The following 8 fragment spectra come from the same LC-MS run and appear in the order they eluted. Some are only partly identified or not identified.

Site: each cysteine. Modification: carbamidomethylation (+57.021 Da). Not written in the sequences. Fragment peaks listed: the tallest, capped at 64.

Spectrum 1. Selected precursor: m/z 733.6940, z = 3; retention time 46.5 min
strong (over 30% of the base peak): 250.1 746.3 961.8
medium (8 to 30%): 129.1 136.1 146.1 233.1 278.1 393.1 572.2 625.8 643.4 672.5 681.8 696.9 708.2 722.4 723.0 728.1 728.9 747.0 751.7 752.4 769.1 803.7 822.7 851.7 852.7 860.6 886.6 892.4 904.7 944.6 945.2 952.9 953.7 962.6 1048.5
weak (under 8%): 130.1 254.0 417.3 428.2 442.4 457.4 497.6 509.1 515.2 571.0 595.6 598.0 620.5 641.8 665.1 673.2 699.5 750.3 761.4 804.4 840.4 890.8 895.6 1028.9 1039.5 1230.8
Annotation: {"961.8": "y17^2", "250.1": "a2", "746.3": "y13^2", "803.7": "y14^2", "851.7": "y15-H2O^2", "278.1": "b2", "892.4": "b15^2", "136.1": "Y immonium", "393.1": "b3", "708.2": "b6", "129.1": "y1-H2O", "860.6": "y15^2", "643.4": "y6-NH3", "572.2": "y10^2", "417.3": "y4", "761.4": "b13-H2O^2", "515.2": "y9^2", "620.5": "y11-H2O^2"}
Proposed sequence: NYDSNNFSDLKQIN[Deamidated]KGNVK
Assignment confidence: 0.60
Runners-up: NYDSNN[Deamidated]FSDLKQINKGNVK, 0.10; NYDSNNFSDLKQ[Deamidated]INKGNVK, 0.10; NYDSN[Deamidated]NFSDLKQINKGNVK, 0.05

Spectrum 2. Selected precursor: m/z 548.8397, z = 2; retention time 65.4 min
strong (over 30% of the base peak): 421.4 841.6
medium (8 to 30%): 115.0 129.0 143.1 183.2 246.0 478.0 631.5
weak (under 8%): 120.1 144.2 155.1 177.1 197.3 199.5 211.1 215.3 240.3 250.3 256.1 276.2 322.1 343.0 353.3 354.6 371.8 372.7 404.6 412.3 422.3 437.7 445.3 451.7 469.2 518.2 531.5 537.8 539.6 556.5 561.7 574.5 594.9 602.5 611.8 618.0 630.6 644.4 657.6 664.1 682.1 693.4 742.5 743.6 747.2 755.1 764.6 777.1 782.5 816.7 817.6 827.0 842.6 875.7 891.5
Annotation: {"421.4": "y8^2", "841.6": "y8", "143.1": "b1", "115.0": "a1", "478.0": "y9^2", "631.5": "y6", "129.0": "y1-H2O", "842.6": "y8 iso1", "574.5": "y5", "556.5": "y5-H2O", "256.1": "b2", "353.3": "b3", "276.2": "y2"}
Proposed sequence: [Carbamyl]-VLPIGGLKEK
Assignment confidence: 0.90
Modifications: carbamylation on the N-terminus
Precursor mass error: -0.3 ppm
Bond coverage: 6 of 9

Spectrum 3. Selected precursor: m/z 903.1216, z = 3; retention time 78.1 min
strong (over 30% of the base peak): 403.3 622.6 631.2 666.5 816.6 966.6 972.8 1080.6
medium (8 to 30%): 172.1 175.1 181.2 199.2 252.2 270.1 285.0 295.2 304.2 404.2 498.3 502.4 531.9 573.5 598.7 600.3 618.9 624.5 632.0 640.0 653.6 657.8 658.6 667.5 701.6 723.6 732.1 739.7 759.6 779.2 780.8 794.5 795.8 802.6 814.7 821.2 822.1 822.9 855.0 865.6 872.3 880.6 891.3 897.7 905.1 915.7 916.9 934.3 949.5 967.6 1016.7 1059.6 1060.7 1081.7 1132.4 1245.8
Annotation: {"666.5": "b13-H2O^2", "403.3": "y3", "972.8": "y9", "816.6": "y7", "1080.6": "b10", "966.6": "b9", "502.4": "y4", "1059.6": "y10", "794.5": "b7", "701.6": "y6", "1081.7": "b10 iso1", "172.1": "b1", "175.1": "y1", "865.6": "b8", "304.2": "y2", "404.2": "y3 iso1", "732.1": "b14^2", "640.0": "b12^2", "915.7": "y8", "967.6": "b9 iso1", "814.7": "y16^2", "1245.8": "y12", "1060.7": "y10 iso1", "624.5": "b5", "573.5": "y5"}
Proposed sequence: [Carbamyl]-QIAMHVAATNPTALDASGVDQAVVER
Assignment confidence: 0.90
Modifications: carbamylation on the N-terminus
Precursor mass error: +1.3 ppm
Bond coverage: 18 of 25

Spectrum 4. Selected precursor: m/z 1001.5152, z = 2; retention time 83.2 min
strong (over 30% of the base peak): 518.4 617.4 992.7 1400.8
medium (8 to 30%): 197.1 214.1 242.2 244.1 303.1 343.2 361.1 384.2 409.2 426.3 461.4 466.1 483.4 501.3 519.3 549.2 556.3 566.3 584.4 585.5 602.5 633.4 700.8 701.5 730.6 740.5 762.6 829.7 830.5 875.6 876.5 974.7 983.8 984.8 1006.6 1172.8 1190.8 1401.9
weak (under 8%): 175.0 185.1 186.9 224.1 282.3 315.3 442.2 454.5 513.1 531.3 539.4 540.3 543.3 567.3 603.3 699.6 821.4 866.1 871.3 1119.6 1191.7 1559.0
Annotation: {"992.7": "p-H2O^2", "1400.8": "y12", "584.4": "b6-H2O", "242.2": "b2", "214.1": "a2", "303.1": "y2", "343.2": "b3", "501.3": "b5", "633.4": "y5", "1006.6": "y8", "426.3": "b4-H2O", "875.6": "y7", "1190.8": "y10", "762.6": "y6", "602.5": "b6", "1401.9": "y12 iso1", "876.5": "y7 iso1", "830.5": "y15^2", "1172.8": "y10-H2O", "483.4": "b5-H2O", "315.3": "a3", "224.1": "b2-H2O", "1119.6": "y9", "175.0": "y1", "1191.7": "y10 iso1", "699.6": "b7", "821.4": "y15-H2O^2", "1559.0": "y14"}
Proposed sequence: QLTTGTPIALMIENTDQR
Assignment confidence: 0.90
Modifications: none
Precursor mass error: -2.1 ppm
Bond coverage: 14 of 17

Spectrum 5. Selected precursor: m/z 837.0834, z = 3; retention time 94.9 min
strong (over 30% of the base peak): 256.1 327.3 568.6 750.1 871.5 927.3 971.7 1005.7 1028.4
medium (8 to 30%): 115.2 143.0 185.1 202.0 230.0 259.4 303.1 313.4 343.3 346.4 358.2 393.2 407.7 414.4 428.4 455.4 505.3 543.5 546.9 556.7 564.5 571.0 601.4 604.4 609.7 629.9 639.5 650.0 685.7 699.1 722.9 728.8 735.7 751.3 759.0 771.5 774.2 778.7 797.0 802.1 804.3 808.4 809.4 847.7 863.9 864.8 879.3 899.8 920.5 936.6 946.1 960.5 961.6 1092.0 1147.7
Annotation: {"256.1": "b2", "750.1": "y13^2", "871.5": "y16^2", "568.6": "b5", "327.3": "b3", "1028.4": "y19^2", "971.7": "y18^2", "728.8": "y20^3", "771.5": "y6", "797.0": "b16-H2O^2", "455.4": "b4", "143.0": "b1", "1092.0": "y20^2", "639.5": "b6", "115.2": "a1"}
Proposed sequence: [Carbamyl]-VLAQLAEAGDPTNDATKPWPESR
Assignment confidence: 0.40

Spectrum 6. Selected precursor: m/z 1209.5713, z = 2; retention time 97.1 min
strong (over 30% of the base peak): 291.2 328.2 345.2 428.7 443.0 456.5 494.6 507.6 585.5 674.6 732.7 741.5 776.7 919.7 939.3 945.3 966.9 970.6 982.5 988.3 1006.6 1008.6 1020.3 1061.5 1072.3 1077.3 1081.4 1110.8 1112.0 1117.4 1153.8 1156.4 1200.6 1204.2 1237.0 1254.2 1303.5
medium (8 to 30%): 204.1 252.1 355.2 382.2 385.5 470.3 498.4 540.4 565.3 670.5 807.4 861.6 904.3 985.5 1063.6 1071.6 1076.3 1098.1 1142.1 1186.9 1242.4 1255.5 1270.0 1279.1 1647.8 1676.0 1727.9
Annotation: {"507.6": "y5", "585.5": "b5", "741.5": "y7", "355.2": "b3", "470.3": "b4", "670.5": "y6"}
Proposed sequence: LKLDDASAMDGLMDEAAYAAFAK at M+1
Assignment confidence: 0.65

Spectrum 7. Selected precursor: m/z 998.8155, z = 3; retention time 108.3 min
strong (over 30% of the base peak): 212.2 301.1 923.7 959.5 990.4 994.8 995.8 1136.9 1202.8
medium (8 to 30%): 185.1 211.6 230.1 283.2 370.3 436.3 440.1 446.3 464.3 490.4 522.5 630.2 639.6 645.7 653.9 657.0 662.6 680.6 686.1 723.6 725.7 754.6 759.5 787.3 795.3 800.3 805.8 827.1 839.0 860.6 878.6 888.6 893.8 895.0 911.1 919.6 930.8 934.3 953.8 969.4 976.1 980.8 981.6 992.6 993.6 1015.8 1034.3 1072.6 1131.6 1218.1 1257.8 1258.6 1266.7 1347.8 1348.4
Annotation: {"1136.9": "y22^2", "923.7": "y18^2", "301.1": "b4", "1015.8": "y20^2", "490.4": "y5", "1347.8": "y25^2", "230.1": "b3", "795.3": "y15^2", "446.3": "b5-H2O", "657.0": "y13^2", "283.2": "b4-H2O", "464.3": "b5", "1131.6": "b11-H2O"}
Proposed sequence: GTAAYQMELLAASVFEHALLSEGN[Deamidated]GNGSR
Assignment confidence: 0.75
Runners-up: GTAAYQMELLAASVFEHALLSEGNGN[Deamidated]GSR, 0.10

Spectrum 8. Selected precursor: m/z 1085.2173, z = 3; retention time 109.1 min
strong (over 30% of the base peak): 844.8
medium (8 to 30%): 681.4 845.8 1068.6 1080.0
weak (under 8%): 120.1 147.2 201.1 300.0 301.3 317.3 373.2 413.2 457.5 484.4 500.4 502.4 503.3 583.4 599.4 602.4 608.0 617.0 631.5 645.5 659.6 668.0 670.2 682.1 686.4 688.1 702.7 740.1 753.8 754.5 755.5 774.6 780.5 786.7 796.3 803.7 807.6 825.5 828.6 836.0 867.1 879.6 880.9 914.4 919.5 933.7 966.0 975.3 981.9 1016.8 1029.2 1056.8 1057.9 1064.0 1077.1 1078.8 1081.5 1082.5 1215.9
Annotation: {"681.4": "b14-H2O^2 or y14^2", "645.5": "y7", "120.1": "F immonium", "147.2": "y1", "201.1": "b2", "500.4": "b5", "317.3": "y3"}
Proposed sequence: EAVEATGATTSITFVAPPFAADAIM[Oxidation]EAADAGLK at M+1
Assignment confidence: 0.75

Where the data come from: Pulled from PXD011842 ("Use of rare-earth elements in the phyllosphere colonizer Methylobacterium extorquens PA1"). Biological source: Methylorubrum extorquens PA1. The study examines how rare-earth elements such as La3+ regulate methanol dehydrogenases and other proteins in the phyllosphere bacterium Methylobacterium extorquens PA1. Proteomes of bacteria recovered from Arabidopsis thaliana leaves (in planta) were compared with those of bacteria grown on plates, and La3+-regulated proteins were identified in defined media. Sample conditions: strain: PA1; material: bacterial cells. Proteolysis was carried out with trypsin. Fragmentation by HCD; spectra measured on Orbitrap Fusion. Fragment m/z values are accurate only to about 0.5.